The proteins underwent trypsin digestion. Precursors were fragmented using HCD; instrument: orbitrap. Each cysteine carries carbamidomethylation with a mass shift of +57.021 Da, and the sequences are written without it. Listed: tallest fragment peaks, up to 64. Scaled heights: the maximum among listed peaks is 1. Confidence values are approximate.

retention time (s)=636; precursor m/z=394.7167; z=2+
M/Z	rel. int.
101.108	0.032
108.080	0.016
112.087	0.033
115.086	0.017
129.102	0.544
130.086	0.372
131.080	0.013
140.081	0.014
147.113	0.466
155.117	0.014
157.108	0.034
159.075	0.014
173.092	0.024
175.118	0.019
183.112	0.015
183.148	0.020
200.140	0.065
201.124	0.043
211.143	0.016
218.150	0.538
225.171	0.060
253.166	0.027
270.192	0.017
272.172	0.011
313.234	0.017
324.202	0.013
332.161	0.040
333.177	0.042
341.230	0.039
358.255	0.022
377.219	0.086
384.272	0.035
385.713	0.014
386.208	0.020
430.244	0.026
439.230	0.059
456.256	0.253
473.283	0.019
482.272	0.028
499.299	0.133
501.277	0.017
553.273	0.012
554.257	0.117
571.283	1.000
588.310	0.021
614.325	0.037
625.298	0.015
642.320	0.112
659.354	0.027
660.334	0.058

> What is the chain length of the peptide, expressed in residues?
Length: 7 residues.

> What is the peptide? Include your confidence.
- RLADDAK (99%)

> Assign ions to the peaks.
571.283 -> b5, 129.102 -> y1-H2O, 218.150 -> y2, 147.113 -> y1, 130.086 -> y1-NH3, 456.256 -> b4, 554.257 -> b5-NH3, 642.320 -> b6, 200.140 -> y2-H2O, 439.230 -> b4-NH3, 201.124 -> y2-NH3, 333.177 -> y3, 341.230 -> b3, 614.325 -> a6, 112.087 -> immonium R-NH3, 101.108 -> immonium K, 253.166 -> b2-NH3, 270.192 -> b2, 313.234 -> a3, 625.298 -> b6-NH3, 385.713 -> precursor-H2O(2+), 324.202 -> b3-NH3, 553.273 -> b5-H2O

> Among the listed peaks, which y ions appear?
y1, y2 and y3.

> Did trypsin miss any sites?
1 left uncut: after R1.

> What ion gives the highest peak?
You are looking at b5 at m/z 571.283, which corresponds to the first 5 residues (RLADD), charge 1+.

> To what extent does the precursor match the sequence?
The calculated m/z is 394.7167, so the error is 0.0 ppm.